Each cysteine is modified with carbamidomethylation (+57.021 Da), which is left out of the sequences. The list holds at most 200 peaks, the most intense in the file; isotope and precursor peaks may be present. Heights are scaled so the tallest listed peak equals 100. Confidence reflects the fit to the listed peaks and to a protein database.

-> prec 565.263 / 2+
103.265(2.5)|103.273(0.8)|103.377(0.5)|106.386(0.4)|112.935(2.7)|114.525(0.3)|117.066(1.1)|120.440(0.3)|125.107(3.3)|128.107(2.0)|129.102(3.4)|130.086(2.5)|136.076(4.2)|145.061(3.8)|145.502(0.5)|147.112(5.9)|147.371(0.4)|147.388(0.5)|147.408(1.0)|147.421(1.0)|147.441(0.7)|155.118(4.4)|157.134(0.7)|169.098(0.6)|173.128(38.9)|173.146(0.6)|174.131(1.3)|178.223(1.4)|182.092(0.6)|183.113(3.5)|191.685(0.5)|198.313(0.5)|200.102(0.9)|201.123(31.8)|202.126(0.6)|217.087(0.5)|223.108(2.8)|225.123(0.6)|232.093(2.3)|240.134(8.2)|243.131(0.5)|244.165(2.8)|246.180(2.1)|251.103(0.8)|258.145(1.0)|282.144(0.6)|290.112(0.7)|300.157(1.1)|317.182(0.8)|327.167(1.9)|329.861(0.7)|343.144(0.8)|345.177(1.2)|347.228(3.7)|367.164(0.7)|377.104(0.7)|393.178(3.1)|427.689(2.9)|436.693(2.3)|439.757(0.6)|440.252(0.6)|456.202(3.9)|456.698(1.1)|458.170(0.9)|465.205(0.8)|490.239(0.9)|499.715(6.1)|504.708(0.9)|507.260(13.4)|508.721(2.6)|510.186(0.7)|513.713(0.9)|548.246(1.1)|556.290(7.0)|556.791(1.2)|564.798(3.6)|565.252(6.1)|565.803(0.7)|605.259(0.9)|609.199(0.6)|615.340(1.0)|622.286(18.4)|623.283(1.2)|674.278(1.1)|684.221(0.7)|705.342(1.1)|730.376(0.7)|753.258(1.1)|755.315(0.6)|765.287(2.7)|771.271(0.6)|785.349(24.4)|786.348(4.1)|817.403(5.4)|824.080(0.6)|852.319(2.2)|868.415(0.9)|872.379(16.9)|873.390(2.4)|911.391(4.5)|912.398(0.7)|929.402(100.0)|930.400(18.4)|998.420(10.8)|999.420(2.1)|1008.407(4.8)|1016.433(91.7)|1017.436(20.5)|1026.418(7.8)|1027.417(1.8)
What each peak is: 147.112 (y1 +K) | 246.180 (y2 +V) | 347.228 (y3 +T) | 507.260 (y4 +C) | 622.286 (y5 +D) | 785.349 (y6 +Y) | 393.178 (y6(2+)) | 872.379 (y7 +S) | 436.693 (y7(2+)) | 929.402 (y8 +G) | 465.205 (y8(2+)) | 1016.433 (y9 +S) | 508.721 (y9(2+)) | 201.123 (b2 +LS) | 258.145 (b3 +G) | 345.177 (b4 +S) | 129.102 (y1-H2O) | 130.086 (y1-NH3) | 427.689 (y7-H2O(2+)) | 911.391 (y8-H2O) | 456.202 (y8-H2O(2+)) | 998.420 (y9-H2O) | 499.715 (y9-H2O(2+)) | 183.113 (b2-H2O) | 240.134 (b3-H2O) | 327.167 (b4-H2O) | 605.259 (b6-H2O) | 765.287 (b7-H2O) | 173.128 (a2) | 317.182 (a4) | 117.066 (SG-CO internal) | 145.061 (SG internal) | 223.108 (SY-CO internal) | 232.093 (SGS internal) | 251.103 (SY internal) | 136.076 (Y immonium) | 174.131 (a2 M+1) | 202.126 (b2 M+1) | 456.698 (y8-H2O(2+) M+1) | 623.283 (y5 M+1) | 786.348 (y6 M+1) | 873.390 (y7 M+1) | 912.398 (y8-H2O M+1) | 930.400 (y8 M+1) | 999.420 (y9-H2O M+1) | 1017.436 (y9 M+1)
Best match: LSGSYDCTVK (near certain, 99%)
Modified residues: only the fixed ones | Chemical formula: C47H76N12O18S | Intensity explained: 84% | Order taken from the database: none

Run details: Recorded for this sample: run type: standard; material: synthetic tryptic peptide pool. The instrument was Orbitrap Fusion ETD, and the fragmentation method was HCD. These are synthetic peptides, not a digest.